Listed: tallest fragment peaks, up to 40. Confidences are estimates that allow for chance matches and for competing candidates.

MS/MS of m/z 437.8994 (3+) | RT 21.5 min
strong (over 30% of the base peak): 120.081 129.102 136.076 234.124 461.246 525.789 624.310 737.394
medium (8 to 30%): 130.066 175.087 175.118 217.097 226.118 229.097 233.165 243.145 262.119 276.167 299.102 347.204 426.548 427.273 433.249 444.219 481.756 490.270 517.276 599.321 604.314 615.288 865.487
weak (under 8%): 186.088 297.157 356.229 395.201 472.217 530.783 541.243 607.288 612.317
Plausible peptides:
#1 NFANKLYNATR [very high, 99%]
Modifications: none | Formula: C58H90N18O17 | Calculated monoisotopic mass: 1310.6731 Da | Precursor error: +2.5 ppm | Matched intensity: 72% | Bond coverage: 10 of 10 | Protein: Valine--tRNA ligase (valS, B2UMS7) | Taxon: Akkermansia muciniphila | Measured neutral mass: 1310.676 Da | Residues the ladder does not order: none
Peak assignments:
imm F	120.081
imm Y	136.076
y1	175.118
int AN	186.088
a2	234.124
int NK	243.145
b2	262.119
y2	276.167
y3	347.204
int NKL	356.229
y7 2+	433.249
y4-NH3	444.219
y4	461.246
y8-NH3 2+	481.756
y8 2+	490.270
y9-NH3 2+	517.276
y9 2+	525.789
y10 2+	599.321
y5-NH3	607.288
y5	624.310
y6	737.394
y7	865.487

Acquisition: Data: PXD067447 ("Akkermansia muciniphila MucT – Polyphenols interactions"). The analysed material came from Akkermansia muciniphila ATCC BAA-835. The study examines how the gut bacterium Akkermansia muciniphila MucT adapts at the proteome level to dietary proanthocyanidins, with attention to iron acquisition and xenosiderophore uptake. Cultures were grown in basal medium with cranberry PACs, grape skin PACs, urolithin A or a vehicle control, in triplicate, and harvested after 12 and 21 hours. Experimental condition: strain: MucT (ATCC BAA-835); material: cells; medium: basal medium; treatment: vehicle control; time: 21 h. Enzyme used for proteolysis: trypsin. Acquisition: HCD on Orbitrap Exploris 480.